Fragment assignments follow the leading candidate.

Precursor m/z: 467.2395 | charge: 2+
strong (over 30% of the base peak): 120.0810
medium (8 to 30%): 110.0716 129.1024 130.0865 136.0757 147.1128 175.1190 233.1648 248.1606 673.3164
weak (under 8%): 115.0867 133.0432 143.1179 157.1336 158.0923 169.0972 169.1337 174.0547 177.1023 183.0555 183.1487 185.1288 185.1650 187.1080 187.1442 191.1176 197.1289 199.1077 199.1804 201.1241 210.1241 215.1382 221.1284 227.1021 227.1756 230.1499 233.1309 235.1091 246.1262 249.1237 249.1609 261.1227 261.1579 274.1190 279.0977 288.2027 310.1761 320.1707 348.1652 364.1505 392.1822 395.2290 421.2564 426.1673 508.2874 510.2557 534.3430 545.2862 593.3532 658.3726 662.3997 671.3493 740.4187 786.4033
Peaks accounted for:
147.11 → y1 +K
248.16 → y2 +T
395.23 → y3 +F
510.26 → y4 +D
673.32 → y5 +Y
786.40 → y6 +L
261.16 → b2 +FL
129.10 → y1-H2O
130.09 → y1-NH3
230.15 → y2-H2O
233.16 → a2
221.13 → internal-FT-CO
249.12 → internal-FT
279.10 → internal-YD
364.15 → internal-DFT
392.18 → internal-LYD
426.17 → internal-YDF
120.08 → immonium F
136.08 → immonium Y
Leading candidate: FLYDFTK 99%
PTMs: none
Elemental formula: C47H64N8O12
Calculated monoisotopic mass: 932.4644 Da
Precursor mass error: +0.1 ppm
Matched intensity: 67%
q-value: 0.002
Protein match: Transportin-3 (LOC118264968, A0A9R0EH09)
Protein positions: 798-804
Taxon: Spodoptera frugiperda
Neutral mass: 932.464 Da
Order taken from the database: none

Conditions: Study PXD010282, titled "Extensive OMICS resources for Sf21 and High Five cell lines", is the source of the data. The study covers Spodoptera frugiperda and Trichoplusia ni. Sample conditions: strain: Sf21; material: cells; extract: tryptic peptides, high pH reversed-phase prefractionated; method: MaxQuant Andromeda peak list, HCD FTMS. Proteolysis was carried out with trypsin. The peak lists were processed by MaxQuant, which moves fragments of known charge to their 1+ m/z.